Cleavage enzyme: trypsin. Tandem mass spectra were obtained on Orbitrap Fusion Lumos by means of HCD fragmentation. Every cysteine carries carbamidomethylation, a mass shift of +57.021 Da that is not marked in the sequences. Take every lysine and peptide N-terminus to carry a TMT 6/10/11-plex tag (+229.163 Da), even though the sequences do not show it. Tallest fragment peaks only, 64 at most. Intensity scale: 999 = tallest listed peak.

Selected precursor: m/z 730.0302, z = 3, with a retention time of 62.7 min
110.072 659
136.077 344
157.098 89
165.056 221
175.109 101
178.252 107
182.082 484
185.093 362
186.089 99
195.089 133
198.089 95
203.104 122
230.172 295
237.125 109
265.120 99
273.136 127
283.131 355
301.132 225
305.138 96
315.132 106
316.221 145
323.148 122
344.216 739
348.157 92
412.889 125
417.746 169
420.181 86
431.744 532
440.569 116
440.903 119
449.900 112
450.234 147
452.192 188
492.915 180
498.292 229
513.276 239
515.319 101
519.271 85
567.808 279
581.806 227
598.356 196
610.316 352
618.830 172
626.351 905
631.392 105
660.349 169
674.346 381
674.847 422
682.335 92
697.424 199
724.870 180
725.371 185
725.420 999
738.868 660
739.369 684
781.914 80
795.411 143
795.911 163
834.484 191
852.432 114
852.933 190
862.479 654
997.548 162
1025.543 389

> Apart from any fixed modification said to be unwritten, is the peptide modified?
The answer is no.

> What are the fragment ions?
182.082 [y1 +Y], 283.131 [y2 +T], 344.216 [b1 +N], 498.292 [b3 +PG], 626.351 [b4 +Q], 725.420 [b5 +V], 862.479 [b6 +H], 431.744 [b6^2+], 1025.543 [b7 +Y], 513.276 [b7^2+], 581.806 [b8^2+ +H], 610.316 [b9^2+ +G], 674.346 [b10^2+ +Q], 738.868 [b11^2+ +E], 795.411 [b12^2+ +L], 852.432 [b13^2+ +N], 265.120 [y2-18], 316.221 [a1], 598.356 [a4], 697.424 [a5], 834.484 [a6], 997.548 [a7], 175.109 [internal TT-28], 185.093 [internal TT-18], 186.089 [internal GQ], 195.089 [internal HG], 203.104 [internal TT], 273.136 [internal HY-28], 301.132 [internal HY], 315.132 [internal GQE], 323.148 [internal HGQ], 452.192 [internal HGQE], 519.271 [internal PGQVH], 682.335 [internal PGQVHY], 110.072 [immonium H], 136.077 [immonium Y], 230.172 [whole tag], 674.847 [b10^2+ 13C], 739.369 [b11^2+ 13C], 795.911 [b12^2+ 13C], 852.933 [b13^2+ 13C]

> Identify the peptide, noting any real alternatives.
NPGQVHYHGQELNTTTY - 0.99

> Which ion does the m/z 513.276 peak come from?
The identity of the m/z 513.276 peak is b7^2+: the first 7 residues (NPGQVHY), charge 2+.

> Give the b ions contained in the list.
b1, b3, b4, b5, b6, b7, b8, b9, b10, b11, b12 and b13.

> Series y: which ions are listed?
y1 and y2.